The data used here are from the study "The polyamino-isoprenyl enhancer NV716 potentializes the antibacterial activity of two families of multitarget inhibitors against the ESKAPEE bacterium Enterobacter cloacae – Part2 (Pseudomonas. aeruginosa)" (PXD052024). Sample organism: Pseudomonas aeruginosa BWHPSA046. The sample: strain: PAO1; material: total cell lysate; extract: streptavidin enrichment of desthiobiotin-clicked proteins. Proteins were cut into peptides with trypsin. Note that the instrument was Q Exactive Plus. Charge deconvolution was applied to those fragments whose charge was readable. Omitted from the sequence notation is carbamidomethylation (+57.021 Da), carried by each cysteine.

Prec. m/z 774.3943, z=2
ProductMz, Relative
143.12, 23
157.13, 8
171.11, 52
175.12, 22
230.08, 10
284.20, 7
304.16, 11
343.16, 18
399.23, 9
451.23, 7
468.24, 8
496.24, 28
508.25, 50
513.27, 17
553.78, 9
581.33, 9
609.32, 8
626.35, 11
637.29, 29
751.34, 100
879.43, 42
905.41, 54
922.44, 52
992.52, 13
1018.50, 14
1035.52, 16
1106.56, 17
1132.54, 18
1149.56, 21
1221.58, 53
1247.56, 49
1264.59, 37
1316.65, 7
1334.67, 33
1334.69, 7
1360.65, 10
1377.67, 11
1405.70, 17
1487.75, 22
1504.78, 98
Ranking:
* VAIDNLK[Carbamyl]NEGFER [fairly high, 90%]
Elemental formula: C66H106N20O23
Monoisotopic mass: 1546.7740 Da
Precursor mass error: +0.0 ppm
Matched intensity: 67%
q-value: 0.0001
Taxon: Pseudomonas aeruginosa
Observed mass: 1546.774 Da
Interpreted peaks: y1 +R (175.12), y2 +E (304.16), y3 +F (451.23), y4 +G (508.25), y5 +E (637.29), y6 +N (751.34), y7 +K[Carbamyl] (922.44), y8 +L (1035.52), y9 +N (1149.56), y10 +D (1264.59), y11 +I (1377.67), b2 +VA (171.11), b3 +I (284.20), b4 +D (399.23), b5 +N (513.27), b6 +L (626.35), y7-NH3 (905.41), y8-NH3 (1018.50), y9-NH3 (1132.54), y10-NH3 (1247.56), y11-NH3 (1360.65), b5-NH3 (496.24), b6-NH3 (609.32), a2 (143.12), int(DN) (230.08), int(IDN) (343.16)